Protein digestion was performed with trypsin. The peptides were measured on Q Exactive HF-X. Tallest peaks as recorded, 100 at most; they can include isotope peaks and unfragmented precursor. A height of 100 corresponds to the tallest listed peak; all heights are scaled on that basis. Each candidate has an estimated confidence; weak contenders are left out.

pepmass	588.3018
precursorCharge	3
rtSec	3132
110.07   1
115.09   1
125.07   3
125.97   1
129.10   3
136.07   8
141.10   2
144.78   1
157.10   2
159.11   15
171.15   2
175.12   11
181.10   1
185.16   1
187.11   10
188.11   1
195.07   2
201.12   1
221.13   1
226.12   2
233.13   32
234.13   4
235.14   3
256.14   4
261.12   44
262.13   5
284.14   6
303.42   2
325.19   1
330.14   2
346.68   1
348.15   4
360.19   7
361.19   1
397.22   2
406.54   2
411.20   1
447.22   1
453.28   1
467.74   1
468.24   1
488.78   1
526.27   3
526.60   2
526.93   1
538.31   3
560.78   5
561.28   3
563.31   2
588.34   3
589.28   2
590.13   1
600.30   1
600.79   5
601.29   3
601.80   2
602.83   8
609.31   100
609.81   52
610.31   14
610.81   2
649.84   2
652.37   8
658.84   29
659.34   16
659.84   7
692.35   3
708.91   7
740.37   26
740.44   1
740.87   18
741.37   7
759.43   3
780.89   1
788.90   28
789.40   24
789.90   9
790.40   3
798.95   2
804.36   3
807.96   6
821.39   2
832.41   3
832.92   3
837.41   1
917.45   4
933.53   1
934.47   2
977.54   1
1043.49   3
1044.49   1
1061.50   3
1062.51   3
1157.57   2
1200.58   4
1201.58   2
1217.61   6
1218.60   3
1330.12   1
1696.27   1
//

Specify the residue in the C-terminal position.
R = arginine.

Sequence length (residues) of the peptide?
It has 14 residues.

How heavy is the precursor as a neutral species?
Using (m/z − 1.00728) × 3, the mass is 1761.884 Da.

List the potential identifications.
VSPYVPWIEETMRR, 0.99

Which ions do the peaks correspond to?
imm Y at 136.07 | a2 at 159.11 | y1 at 175.12 | b2 at 187.11 | b2 isotope at 188.11 | PY-CO internal at 233.13 | PY-CO internal isotope at 234.13 | PW-CO internal at 256.14 | PY internal at 261.12 | PY internal isotope at 262.13 | PW internal at 284.14 | SPY-H2O internal at 330.14 | y5++ at 346.68 | SPY internal at 348.15 | PYV internal at 360.19 | PYV internal isotope at 361.19 | PWI internal at 397.22 | y6++ at 411.20 | b4 at 447.22 | y7++ at 467.74 | y7++ isotope at 468.24 | y12+++ at 526.27 | y12+++ isotope at 526.60 | y12+++ 2nd isotope at 526.93 | y8++ at 560.78 | y8++ isotope at 561.28 | y4 at 563.31 | y9-H2O++ at 600.30 | y9-NH3++ at 600.79 | y9-NH3++ isotope at 601.29 | y9-NH3++ 2nd isotope at 601.80 | y9++ at 609.31 | y9++ isotope at 609.81 | y9++ 2nd isotope at 610.31 | y9++ 3rd isotope at 610.81 | y10-H2O++ at 649.84 | y10++ at 658.84 | y10++ isotope at 659.34 | y10++ 2nd isotope at 659.84 | y5 at 692.35 | y11++ at 740.37 | y11++ isotope at 740.87 | y11++ 2nd isotope at 741.37 | y12++ at 788.90 | y12++ isotope at 789.40 | y12++ 2nd isotope at 789.90 | y12++ 3rd isotope at 790.40 | y6-NH3 at 804.36 | y6 at 821.39 | y13++ at 832.41 | y13++ isotope at 832.92 | y7-NH3 at 917.45 | y7 at 934.47 | y9 at 1217.61